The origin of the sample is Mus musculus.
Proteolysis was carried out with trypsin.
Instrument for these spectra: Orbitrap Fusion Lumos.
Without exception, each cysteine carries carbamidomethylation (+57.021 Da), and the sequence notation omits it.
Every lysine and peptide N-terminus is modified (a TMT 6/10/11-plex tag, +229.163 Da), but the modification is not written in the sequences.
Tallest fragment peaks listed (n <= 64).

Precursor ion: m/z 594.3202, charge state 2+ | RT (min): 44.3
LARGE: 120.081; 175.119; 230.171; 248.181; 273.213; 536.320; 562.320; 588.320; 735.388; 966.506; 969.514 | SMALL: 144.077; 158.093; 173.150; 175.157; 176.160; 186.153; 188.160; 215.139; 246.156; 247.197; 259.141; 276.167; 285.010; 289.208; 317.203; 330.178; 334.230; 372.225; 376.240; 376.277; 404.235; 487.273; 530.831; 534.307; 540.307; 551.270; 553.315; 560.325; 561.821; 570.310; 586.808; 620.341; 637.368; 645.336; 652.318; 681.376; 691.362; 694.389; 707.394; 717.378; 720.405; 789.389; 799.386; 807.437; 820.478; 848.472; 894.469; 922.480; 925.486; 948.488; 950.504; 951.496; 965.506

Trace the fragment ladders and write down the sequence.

The precursor has m/z 594.3202 and charge 2+, which gives a neutral mass of 1186.626 Da.

y series read C-terminus first; origin at water plus a proton (19.018):
y1 175.119: +156.101 = R
y2 276.167: +101.048 = T
y4 536.320: +260.153 = a gap that may be F + L/I (this step gives no order)
y5 637.368: +101.048 = T
Step from the last y ion to MH+: 550.27 = a gap (residues unknown)

Take a proton (1.007) as the start and read the b series from the N-terminus:
b1 317.203: +316.196 = S with the terminal +229.16
b2 404.235: +87.032 = S
b3 551.270: +147.035 = M(+15.99)
b4 652.318: +101.048 = T
b5 799.386: +147.068 = F
Delta (MH+ - H2O - last b): 370.24 = a gap (residues unknown)

Between the cleavages of b 799.386 and y 276.167, by the precursor mass: 113.09 = L/I

SSM(+15.99)TFLTR matches; calculated mass 1186.622 Da. The ladders do not distinguish L from I.

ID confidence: 99%
What each peak is:
  120.081 immonium F
  158.093 y1-NH3
  175.119 y1
  230.171 whole tag
  259.141 y2-NH3
  276.167 y2
  289.208 a1
  317.203 b1
  372.225 y3-NH3
  376.240 a2
  404.235 b2
  487.273 b3-CH4SO
  536.320 y4
  551.270 b3
  562.320 precursor-CH4SO²⁺
  588.320 b4-CH4SO
  620.341 y5-NH3
  637.368 y5
  652.318 b4
  720.405 y6-CH4SO
  735.388 b5-CH4SO
  799.386 b5
  807.437 y7-CH4SO
  848.472 b6-CH4SO
  894.469 b6-H2O